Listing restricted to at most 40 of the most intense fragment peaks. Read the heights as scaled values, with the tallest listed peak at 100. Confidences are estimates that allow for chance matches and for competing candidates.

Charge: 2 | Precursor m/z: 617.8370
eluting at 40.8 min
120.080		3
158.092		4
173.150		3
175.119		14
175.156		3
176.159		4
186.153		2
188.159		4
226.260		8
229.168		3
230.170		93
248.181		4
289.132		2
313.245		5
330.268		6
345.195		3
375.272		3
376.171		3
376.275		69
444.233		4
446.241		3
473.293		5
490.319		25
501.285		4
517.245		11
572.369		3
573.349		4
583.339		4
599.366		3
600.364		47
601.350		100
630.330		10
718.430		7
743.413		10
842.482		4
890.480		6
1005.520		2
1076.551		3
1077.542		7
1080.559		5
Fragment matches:
mz,ion
158.092,y1-NH3
175.119,y1
230.170,whole tag
289.132,y2-NH3
345.195,b1
517.245,b3
630.330,b4
718.430,y6
743.413,b5
842.482,b6
890.480,y8
Ranked matches:
1. [TMT6plex]-DGDLIVSMR, good, 90%
Modifications: a TMT 6/10/11-plex tag on the N-terminus
Chemical formula: C49[13C]4H92N13[15N]O17S
Calculated mass: 1233.6590 Da
Precursor error: +0.4 ppm
Matched intensity: 33%
Stretches of unproven order: G2-D3, S7-M8

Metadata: Organism: Homo sapiens. Sample details: strain: SaOS-2; material: osteosarcoma cells; tmt mix: MST4 overexpression and empty vector control, three replicates each. Proteins were subjected to digestion with trypsin. Instrument = Orbitrap Fusion; fragmentation = HCD.